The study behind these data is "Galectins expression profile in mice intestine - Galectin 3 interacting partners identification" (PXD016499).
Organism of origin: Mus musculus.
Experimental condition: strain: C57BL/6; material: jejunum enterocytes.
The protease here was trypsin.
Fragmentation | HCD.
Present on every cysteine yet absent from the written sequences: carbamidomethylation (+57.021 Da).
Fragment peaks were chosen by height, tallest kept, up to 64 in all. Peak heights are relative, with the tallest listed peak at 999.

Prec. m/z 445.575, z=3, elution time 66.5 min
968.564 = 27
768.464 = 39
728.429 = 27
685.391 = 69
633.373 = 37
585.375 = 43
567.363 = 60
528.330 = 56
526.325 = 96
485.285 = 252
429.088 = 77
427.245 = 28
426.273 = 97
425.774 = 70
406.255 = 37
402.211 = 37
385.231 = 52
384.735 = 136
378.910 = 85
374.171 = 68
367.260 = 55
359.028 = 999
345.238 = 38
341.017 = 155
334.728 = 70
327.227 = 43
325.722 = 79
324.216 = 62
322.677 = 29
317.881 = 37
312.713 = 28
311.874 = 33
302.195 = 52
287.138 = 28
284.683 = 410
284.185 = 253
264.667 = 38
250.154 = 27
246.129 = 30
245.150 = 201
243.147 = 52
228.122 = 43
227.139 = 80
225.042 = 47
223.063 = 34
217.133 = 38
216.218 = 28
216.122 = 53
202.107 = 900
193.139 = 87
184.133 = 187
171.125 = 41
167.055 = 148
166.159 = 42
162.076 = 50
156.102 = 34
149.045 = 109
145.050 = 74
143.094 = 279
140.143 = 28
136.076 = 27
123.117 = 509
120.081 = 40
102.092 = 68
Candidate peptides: unknown
Precursor neutral mass: 1333.703 Da